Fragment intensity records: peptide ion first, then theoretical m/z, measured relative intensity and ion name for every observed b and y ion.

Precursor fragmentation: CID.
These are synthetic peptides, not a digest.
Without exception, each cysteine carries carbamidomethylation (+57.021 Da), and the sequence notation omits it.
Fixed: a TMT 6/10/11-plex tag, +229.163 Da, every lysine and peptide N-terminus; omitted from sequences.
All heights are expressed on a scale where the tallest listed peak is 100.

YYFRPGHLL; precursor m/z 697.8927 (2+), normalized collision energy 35
245.186 2 y2
382.245 4 y3
393.234 28 b1
430.237 5 b4++
439.266 2 y4
478.763 1 b5++
507.274 2 b6++
536.319 25 y5
556.297 19 b2
575.803 57 b7++
632.345 100 b8++
692.420 4 y6
703.365 6 b3
839.489 23 y7
859.466 26 b4
956.519 1 b5
1002.552 44 y8
1013.541 3 b6
1150.599 3 b7

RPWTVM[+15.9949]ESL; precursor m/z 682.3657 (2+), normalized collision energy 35
219.134 5 y2
348.177 2 y3
385.729 2 b4++
386.271 36 b1
435.263 14 b5++
483.324 1 b2
495.212 7 y4
508.781 12 b6++
573.302 100 b7++
594.280 78 y5
616.818 51 b8++
669.403 7 b3
695.328 1 y6
770.451 7 b4
869.519 25 b5
978.460 22 y8
1016.555 10 b6
1145.598 8 b7
1232.630 1 b8

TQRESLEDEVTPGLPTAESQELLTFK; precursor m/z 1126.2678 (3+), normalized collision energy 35
376.276 13 y1
459.276 8 b2
472.772 5 b6++
523.344 13 y2
537.293 5 b7++
554.334 10 y7++
594.807 31 b8++
615.378 3 b3
624.392 21 y3
659.328 18 b9++
708.862 15 b10++
737.476 26 y4
744.420 5 b4
748.414 3 y11++
759.386 23 b11++
796.940 10 y12++
807.912 3 b12++
831.452 3 b5
836.423 28 b13++
850.560 13 y5
853.482 5 y13++
881.993 3 y14++
892.965 49 b14++
930.519 51 y15++
941.491 5 b15++
944.536 5 b6
979.603 26 y6
981.043 15 y16++
992.015 8 b16++
1027.534 13 b17++
1030.578 8 y17++
1073.579 62 b7
1092.055 21 b18++
1095.099 100 y18++
1107.661 56 y7
1135.571 3 b19++
1152.612 3 y19++
1188.606 15 b8
1194.693 13 y8
1199.600 8 b20++
1217.134 5 y20++
1264.122 10 b21++
1273.676 3 y21++
1317.648 13 b9
1320.664 18 b22++
1323.736 15 y9
1377.206 15 b23++
1381.713 5 y23++
1394.773 8 y10
1416.717 26 b10
1427.730 15 b24++
1495.821 3 y11
1501.264 21 b25++
1517.765 31 b11
1523.793 5 y25++
1592.873 46 y12
1762.979 5 y14
1784.923 18 b14
1860.032 15 y15

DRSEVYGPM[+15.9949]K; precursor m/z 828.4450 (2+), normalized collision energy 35
345.197 15 b1
376.276 18 y1
501.298 15 b2
518.767 4 b7++
588.330 7 b3
620.364 11 y3
640.811 2 b9++
656.350 100 y9++
677.385 24 y4
717.373 71 b4
816.441 15 b5
840.449 11 y5
939.517 25 y6
979.505 38 b6
1036.526 24 b7
1068.560 4 y7
1133.579 2 b8
1155.592 11 y8
1280.614 7 b9
1311.693 11 y9

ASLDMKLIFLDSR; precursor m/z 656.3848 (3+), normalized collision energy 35
245.635 1 y4++
262.151 17 y2
377.178 1 y3
490.262 2 y4
552.828 2 b6++
609.370 4 b7++
610.882 4 y8++
616.350 15 b4
637.330 20 y5
665.912 6 b8++
676.402 21 y9++
739.446 7 b9++
747.391 2 b5
750.414 1 y6
795.988 2 b10++
833.974 1 y12++
853.502 100 b11++
863.499 2 y7
897.018 5 b12++